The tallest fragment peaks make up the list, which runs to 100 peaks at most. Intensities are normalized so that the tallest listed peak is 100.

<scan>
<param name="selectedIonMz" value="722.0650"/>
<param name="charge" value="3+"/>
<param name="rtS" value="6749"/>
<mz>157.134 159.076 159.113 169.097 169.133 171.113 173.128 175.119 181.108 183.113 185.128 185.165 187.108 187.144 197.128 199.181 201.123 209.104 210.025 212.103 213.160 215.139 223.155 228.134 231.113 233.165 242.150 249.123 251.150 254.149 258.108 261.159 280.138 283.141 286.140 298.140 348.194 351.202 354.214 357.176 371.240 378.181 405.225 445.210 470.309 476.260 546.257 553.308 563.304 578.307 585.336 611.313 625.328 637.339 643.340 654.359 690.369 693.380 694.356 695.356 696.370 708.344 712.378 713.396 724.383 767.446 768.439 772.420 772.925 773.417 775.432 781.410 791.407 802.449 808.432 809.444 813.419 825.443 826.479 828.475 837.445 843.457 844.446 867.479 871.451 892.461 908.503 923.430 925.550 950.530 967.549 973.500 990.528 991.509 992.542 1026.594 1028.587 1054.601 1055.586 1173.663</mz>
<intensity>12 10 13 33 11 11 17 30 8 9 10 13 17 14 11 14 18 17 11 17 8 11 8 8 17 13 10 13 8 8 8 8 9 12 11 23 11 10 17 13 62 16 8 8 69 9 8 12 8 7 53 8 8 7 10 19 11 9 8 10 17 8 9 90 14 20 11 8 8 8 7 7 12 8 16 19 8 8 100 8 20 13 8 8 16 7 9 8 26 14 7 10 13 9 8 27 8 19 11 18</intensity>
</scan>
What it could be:
* VSNQTLSLFFTVLQDVPVR selected as M+1 (0.90)
Elemental formula: C99H159N25O29 | Calculated mass: 2162.1736 Da | Explained intensity: 56% | Protein match: Alpha-2-macroglobulin (A2M, P01023) | Residues: 1422-1440 | Taxon: Homo sapiens | Precursor neutral mass: 2163.173 Da (M+1 peak)
What each peak is:
159.113	a2
169.097	b2-H2O
169.133	internal-VP-CO
173.128	internal-LS-CO
175.119	y1
183.113	internal-LS-H2O
185.165	internal-VL-CO
187.108	b2
187.144	internal-TL-CO
197.128	internal-VP
201.123	internal-LS
213.160	internal-VL
215.139	internal-TL
231.113	internal-FT-H2O
233.165	internal-LF-CO
242.150	internal-LQ
249.123	internal-FT
261.159	internal-LF
283.141	b3-H2O
348.194	y6-H2O²⁺
354.214	y3-NH3
357.176	internal-LQD
371.240	y3
405.225	y7-NH3²⁺
470.309	y4
585.336	y5
625.328	b6-H2O
643.340	b6
696.370	y6-NH3
713.396	y6
825.443	b8-H2O
826.479	y7
843.457	b8
925.550	y8
973.500	b9-NH3
990.528	b9
1026.594	y9
1173.663	y10

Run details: Biological source: Homo sapiens. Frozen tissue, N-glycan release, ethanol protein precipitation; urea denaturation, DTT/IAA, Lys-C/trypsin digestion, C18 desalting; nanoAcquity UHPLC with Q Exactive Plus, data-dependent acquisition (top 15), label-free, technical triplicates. Recorded for this sample: material: lung tissue; clinical group: adjacent non-malignant lung tissue; method: nanoLC-MS/MS, Q Exactive Plus, data-dependent, label-free. Digest: trypsin. Fragmented using HCD.